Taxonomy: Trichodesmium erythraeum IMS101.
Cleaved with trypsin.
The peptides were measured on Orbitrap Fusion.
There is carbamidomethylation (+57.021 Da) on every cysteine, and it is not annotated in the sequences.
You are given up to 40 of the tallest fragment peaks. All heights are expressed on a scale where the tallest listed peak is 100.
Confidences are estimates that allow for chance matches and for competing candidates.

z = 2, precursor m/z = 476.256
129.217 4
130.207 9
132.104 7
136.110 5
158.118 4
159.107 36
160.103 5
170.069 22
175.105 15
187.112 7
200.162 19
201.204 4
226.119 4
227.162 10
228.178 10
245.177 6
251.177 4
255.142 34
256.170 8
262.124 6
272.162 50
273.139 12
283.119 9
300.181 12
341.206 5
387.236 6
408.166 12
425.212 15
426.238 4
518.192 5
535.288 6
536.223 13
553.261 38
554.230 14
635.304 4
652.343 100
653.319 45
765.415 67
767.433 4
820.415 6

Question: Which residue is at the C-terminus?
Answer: Arginine, i.e. R.

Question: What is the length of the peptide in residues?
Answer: Peptide length = 7 residues.

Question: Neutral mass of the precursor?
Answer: By the relation M = (m/z − 1.00728) × 2, M is 950.497 Da.

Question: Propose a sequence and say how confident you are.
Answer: WLVQYSR
Reliability: 99%
Not ruled out: none in contention

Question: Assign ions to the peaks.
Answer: 300.181 b2; 425.212 y3; 536.223 y4-NH3; 553.261 y4; 635.304 y5-NH3; 652.343 y5; 765.415 y6

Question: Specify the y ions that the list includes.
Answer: y3, y4, y5 and y6.